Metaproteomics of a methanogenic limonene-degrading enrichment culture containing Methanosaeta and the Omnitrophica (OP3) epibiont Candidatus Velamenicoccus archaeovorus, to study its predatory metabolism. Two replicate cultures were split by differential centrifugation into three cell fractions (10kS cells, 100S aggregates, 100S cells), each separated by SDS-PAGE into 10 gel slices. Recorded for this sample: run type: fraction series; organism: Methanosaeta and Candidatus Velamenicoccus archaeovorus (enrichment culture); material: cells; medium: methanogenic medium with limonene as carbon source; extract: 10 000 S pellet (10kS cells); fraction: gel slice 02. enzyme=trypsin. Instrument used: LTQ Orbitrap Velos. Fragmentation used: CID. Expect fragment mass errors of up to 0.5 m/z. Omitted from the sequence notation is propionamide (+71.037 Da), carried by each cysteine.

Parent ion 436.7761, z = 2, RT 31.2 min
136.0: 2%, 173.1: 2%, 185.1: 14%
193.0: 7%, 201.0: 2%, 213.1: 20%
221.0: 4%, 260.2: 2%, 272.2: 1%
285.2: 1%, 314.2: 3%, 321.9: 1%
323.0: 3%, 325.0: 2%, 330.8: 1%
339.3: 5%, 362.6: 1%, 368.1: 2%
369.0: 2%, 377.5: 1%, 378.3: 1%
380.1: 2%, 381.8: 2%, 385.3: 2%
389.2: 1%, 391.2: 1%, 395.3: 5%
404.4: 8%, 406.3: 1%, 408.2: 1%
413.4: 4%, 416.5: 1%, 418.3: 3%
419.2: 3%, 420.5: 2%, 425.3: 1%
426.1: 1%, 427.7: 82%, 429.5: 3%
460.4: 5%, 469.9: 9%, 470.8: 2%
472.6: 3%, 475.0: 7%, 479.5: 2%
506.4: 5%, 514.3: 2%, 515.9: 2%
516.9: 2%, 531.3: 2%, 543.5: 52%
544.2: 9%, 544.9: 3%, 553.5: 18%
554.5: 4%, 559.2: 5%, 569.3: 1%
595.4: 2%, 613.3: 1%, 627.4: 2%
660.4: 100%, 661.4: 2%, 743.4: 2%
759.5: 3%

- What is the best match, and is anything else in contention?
  IVTVAELK (confidence 99%)

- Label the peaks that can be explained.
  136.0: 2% [?], 173.1: 2% [?], 185.1: 14% [a2]
193.0: 7% [?], 201.0: 2% [?], 213.1: 20% [b2]
221.0: 4% [?], 260.2: 2% [y2], 272.2: 1% [?]
285.2: 1% [?], 314.2: 3% [b3], 321.9: 1% [?]
323.0: 3% [?], 325.0: 2% [?], 330.8: 1% [?]
339.3: 5% [?], 362.6: 1% [?], 368.1: 2% [?]
369.0: 2% [?], 377.5: 1% [?], 378.3: 1% [?]
380.1: 2% [?], 381.8: 2% [?], 385.3: 2% [?]
389.2: 1% [?], 391.2: 1% [?], 395.3: 5% [b4-H2O]
404.4: 8% [?], 406.3: 1% [?], 408.2: 1% [?]
413.4: 4% [b4], 416.5: 1% [?], 418.3: 3% [?]
419.2: 3% [?], 420.5: 2% [?], 425.3: 1% [?]
426.1: 1% [?], 427.7: 82% [p-H2O 2+], 429.5: 3% [?]
460.4: 5% [y4], 469.9: 9% [?], 470.8: 2% [?]
472.6: 3% [?], 475.0: 7% [?], 479.5: 2% [?]
506.4: 5% [?], 514.3: 2% [?], 515.9: 2% [?]
516.9: 2% [?], 531.3: 2% [?], 543.5: 52% [?]
544.2: 9% [?], 544.9: 3% [?], 553.5: 18% [?]
554.5: 4% [?], 559.2: 5% [y5], 569.3: 1% [?]
595.4: 2% [?], 613.3: 1% [?], 627.4: 2% [?]
660.4: 100% [y6], 661.4: 2% [y6 isotope], 743.4: 2% [?]
759.5: 3% [y7]

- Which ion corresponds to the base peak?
  It is y6 at m/z 660.4: the last 6 residues (TVAELK), charge 1+.